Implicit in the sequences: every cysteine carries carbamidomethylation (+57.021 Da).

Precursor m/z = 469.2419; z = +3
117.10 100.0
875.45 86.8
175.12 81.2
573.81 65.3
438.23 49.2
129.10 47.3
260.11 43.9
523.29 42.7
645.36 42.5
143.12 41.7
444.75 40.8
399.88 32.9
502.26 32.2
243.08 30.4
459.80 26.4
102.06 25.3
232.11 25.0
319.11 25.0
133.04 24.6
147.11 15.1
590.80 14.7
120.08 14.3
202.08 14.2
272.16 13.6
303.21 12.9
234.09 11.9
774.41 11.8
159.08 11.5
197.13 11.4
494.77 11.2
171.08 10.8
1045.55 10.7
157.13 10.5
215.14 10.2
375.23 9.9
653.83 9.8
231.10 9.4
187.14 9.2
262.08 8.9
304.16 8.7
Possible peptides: {"VCTGITENEVKR": "near certain, 99%"}
Monoisotopic mass: 1404.7031 Da; Share of listed intensity explained: 59%; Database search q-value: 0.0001; Protein match: Mitochondrial-processing peptidase subunit beta (TRIADDRAFT_63547, B3RIC4); Position in protein: 372-383
Fragment matches:
117.10 100.0 ?
875.45 86.8 y7
175.12 81.2 y1
573.81 65.3 y10(2+)
438.23 49.2 y7(2+)
129.10 47.3 ?
260.11 43.9 b2
523.29 42.7 y9(2+)
645.36 42.5 y5
143.12 41.7 ?
444.75 40.8 ?
399.88 32.9 ?
502.26 32.2 ?
243.08 30.4 ?
459.80 26.4 ?
102.06 25.3 imm. E
232.11 25.0 a2
319.11 25.0 internal CTG
133.04 24.6 imm. C(cam)
147.11 15.1 ?
590.80 14.7 ?
120.08 14.3 ?
202.08 14.2 ?
272.16 13.6 internal TGI
303.21 12.9 y2
234.09 11.9 internal CT-CO
774.41 11.8 y6
159.08 11.5 internal TG
197.13 11.4 internal IT-H2O
494.77 11.2 y8(2+)
171.08 10.8 ?
1045.55 10.7 y9
157.13 10.5 ?
215.14 10.2 internal IT
375.23 9.9 ?
653.83 9.8 y11(2+)
231.10 9.4 internal TE
187.14 9.2 internal IT-CO
262.08 8.9 internal CT
304.16 8.7 ?

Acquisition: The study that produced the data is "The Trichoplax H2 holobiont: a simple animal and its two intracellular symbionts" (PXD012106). The sample material stems from Trichoplax sp. H2. The protease used was trypsin. Instrument: Q Exactive, HCD.